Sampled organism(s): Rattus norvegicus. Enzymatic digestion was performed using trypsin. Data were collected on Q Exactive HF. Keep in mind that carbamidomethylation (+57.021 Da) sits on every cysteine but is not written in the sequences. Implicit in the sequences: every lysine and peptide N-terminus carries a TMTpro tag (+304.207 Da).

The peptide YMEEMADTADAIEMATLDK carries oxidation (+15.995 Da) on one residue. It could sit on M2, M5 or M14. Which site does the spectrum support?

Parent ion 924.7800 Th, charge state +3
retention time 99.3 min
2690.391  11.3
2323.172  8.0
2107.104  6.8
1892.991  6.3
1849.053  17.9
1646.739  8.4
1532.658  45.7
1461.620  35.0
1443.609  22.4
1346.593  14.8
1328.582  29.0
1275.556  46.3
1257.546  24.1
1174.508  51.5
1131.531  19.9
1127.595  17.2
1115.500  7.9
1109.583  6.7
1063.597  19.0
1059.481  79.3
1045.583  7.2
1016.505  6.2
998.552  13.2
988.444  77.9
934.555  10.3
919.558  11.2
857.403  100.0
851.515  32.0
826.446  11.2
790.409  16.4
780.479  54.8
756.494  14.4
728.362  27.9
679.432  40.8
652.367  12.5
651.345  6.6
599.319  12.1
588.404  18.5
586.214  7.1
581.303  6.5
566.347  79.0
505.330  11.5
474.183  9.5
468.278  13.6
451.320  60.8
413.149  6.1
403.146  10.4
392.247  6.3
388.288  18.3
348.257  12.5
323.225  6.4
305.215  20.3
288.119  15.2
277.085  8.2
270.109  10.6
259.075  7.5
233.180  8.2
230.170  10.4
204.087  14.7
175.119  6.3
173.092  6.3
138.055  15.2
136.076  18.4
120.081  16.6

Ion(s) b5 at 988.444, b6 at 1059.481 and b7 at 1174.508: match for M14, no match for M5. Modification at M14 explains b4 at 857.403, b5 at 988.444 and b6 at 1059.481; modification at M2 does not. The modification resides on M14; written in full, YMEEMADTADAIEM[+15.9949]ATLDK.

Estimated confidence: very strong
Identified fragments: 857.40 [b4], 1059.48 [b6], 566.35 [y2], 988.44 [b5], 451.32 [y1], 780.48 [y4], 1174.51 [b7], 1275.56 [b8], 1532.66 [b11], 679.43 [y3], 1461.62 [b10], 851.52 [y5], 1328.58 [b9-H2O], 728.36 [b3], 1257.55 [b8-H2O], 1443.61 [b10-H2O], 305.22 [intact tag], 1063.60 [y7-CH4SO], 136.08 [imm(Y)], 1127.60 [y7], 288.12 [internal-ADT], 1346.59 [b9], 468.28 [b1], 998.55 [y6], 599.32 [b2], 270.11 [internal-ADT-H2O], 403.15 [internal-DTAD], 934.56 [y6-CH4SO], 277.09 [internal-EM[+15.9949]], 259.08 [internal-EM[+15.9949]-H2O], 1109.58 [y7-H2O], 581.30 [b2-H2O], 173.09 [internal-TA]